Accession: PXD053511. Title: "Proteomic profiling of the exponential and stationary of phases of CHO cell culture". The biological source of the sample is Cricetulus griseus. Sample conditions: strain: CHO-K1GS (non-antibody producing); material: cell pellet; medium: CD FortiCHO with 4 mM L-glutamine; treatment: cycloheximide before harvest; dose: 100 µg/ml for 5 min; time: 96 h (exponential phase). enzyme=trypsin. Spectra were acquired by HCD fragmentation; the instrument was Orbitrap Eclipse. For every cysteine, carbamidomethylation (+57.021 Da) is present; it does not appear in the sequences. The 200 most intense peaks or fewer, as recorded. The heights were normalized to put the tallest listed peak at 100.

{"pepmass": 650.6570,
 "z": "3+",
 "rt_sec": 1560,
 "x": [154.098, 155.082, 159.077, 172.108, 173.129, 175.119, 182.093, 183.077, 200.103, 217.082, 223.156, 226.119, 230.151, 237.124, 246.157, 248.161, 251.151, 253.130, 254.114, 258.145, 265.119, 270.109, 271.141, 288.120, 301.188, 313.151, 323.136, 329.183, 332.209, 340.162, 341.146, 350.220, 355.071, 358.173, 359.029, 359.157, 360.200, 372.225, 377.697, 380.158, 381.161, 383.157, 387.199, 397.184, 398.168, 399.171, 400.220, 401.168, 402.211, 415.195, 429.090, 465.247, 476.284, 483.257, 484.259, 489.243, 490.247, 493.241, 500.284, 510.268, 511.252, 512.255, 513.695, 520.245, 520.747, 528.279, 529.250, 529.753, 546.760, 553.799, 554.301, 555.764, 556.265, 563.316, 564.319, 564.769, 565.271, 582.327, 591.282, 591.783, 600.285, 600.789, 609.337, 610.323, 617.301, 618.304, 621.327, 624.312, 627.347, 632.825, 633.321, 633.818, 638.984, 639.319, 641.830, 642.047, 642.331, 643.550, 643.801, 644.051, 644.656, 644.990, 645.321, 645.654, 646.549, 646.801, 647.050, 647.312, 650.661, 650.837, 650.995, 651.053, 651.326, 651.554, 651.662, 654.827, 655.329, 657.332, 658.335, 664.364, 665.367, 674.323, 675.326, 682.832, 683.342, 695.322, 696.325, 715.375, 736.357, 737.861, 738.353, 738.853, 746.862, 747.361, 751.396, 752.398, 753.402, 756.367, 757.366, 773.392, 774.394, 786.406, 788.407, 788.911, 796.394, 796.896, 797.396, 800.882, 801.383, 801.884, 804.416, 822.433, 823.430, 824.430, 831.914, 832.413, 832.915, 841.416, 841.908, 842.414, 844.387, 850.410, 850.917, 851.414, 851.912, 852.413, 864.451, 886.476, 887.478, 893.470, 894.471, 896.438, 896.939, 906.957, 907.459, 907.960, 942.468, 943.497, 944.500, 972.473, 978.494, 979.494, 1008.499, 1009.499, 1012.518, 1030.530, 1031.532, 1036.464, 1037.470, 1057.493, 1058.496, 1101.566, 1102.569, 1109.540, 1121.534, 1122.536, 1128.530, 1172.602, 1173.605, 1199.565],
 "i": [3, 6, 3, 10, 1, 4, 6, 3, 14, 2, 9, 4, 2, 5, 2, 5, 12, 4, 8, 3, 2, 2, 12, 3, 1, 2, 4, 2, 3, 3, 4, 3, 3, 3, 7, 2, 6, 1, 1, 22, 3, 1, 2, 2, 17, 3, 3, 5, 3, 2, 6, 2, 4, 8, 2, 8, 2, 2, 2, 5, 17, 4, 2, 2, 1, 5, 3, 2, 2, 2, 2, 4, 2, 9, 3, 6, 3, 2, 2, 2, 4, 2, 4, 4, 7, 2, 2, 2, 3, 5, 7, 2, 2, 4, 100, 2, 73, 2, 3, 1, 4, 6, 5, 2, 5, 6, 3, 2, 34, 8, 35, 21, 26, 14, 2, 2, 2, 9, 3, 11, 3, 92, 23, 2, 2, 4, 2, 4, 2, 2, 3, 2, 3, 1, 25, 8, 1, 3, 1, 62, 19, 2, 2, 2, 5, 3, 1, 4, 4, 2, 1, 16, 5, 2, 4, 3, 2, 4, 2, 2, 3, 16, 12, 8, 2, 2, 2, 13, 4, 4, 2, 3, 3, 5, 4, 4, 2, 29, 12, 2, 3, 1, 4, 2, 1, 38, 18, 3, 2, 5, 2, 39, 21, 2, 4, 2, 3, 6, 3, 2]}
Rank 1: GTSRPGTPSTDAASTSSTLR [confident]
Formula: C77H132N26O33
Precursor error: +2.1 ppm
Explained intensity: 22%
Cleavages seen: 13 of 19
From protein: Transcription initiation factor IIF subunit alpha (Gtf2f1, A0A8C2LLC1)
Location: 384-403
Order not shown by the fragments: G1-T2, S3-R4, P5-T7, S17-L19
Marked peaks:
159.077 → b2
175.119 → y1
372.225 → y3-NH3
377.697 → b8 2+
402.211 → b4
476.284 → y4
520.245 → b11-H2O 2+
520.747 → b11-H2O 2+ 13C
529.250 → b11 2+
529.753 → b11 2+ 13C
546.760 → y11-NH3 2+
555.764 → b12-H2O 2+
556.265 → b12-H2O 2+ 13C
563.316 → y5
564.319 → y5 13C
564.769 → b12 2+
565.271 → b12 2+ 13C
591.282 → b13-H2O 2+
591.783 → b13-H2O 2+ 13C
600.285 → b13 2+
600.789 → b13 2+ 13C
639.319 → b7-H2O
643.801 → b14 2+
644.656 → prec-H2O 3+
644.990 → prec-H2O 3+ 13C
645.321 → prec-H2O 3+ 13C2
645.654 → prec-H2O 3+ 13C3
647.312 → y13 2+
650.661 → prec 3+
650.995 → prec 3+ 13C
651.326 → prec 3+ 13C2
651.662 → prec 3+ 13C3
657.332 → b7
658.335 → b7 13C
664.364 → y6
665.367 → y6 13C
751.396 → y7
752.398 → y7 13C
753.402 → y7 13C2
804.416 → y8-H2O
822.433 → y8
823.430 → y8 13C
824.430 → y8 13C2
841.416 → b9
842.414 → b9 13C
893.470 → y9
894.471 → y9 13C
896.438 → y18 2+
896.939 → y18 2+ 13C
942.468 → b10
1008.499 → y10
1009.499 → y10 13C
1057.493 → b11
1058.496 → b11 13C
1109.540 → y11
1128.530 → b12
1199.565 → b13
Probable second peptide in the scan: QAASGLVGQENAR (2+), giving b2 200.103, y2 246.157, b3 271.141, b4 358.173, y3 360.200, b5 415.195, y4 489.243, b6 528.279, y5 617.301, b7 627.347, y6 674.323, y7 773.392, y8 886.476, y9 943.497, y10 1030.530, y11 1101.566, y12 1172.602